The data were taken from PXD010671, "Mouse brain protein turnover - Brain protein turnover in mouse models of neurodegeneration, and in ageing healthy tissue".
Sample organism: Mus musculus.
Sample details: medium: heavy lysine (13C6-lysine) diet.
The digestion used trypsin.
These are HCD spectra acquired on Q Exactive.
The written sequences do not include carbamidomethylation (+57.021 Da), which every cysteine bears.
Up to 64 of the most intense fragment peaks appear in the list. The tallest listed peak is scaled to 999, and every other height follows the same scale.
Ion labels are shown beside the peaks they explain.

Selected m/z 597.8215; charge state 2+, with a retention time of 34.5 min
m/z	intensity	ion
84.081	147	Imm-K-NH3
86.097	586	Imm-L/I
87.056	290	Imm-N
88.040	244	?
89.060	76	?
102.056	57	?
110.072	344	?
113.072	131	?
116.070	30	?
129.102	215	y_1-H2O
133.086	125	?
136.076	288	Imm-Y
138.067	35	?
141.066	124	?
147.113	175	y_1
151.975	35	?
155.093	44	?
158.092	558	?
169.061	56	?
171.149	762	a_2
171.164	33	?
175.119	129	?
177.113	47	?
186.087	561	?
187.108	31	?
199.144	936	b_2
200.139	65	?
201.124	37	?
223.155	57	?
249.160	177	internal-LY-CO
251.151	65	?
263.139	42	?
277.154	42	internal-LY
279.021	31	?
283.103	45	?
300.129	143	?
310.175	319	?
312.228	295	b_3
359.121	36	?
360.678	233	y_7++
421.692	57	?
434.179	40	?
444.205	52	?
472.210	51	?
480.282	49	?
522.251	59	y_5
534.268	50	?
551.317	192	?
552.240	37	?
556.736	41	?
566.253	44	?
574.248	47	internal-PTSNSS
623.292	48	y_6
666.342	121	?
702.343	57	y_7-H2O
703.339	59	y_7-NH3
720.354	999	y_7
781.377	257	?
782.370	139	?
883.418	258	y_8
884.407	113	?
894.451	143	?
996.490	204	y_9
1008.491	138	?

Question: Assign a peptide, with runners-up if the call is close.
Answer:
  VVLYPTSNSSK - near certain

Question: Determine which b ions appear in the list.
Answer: b2 and b3.

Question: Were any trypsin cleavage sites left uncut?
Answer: No missed cleavages.

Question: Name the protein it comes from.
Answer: Calcium-dependent secretion activator 2 (Cadps2, Q8BYR5), residues 450 to 460.

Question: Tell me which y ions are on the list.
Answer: y1, y5, y6, y7, y8 and y9.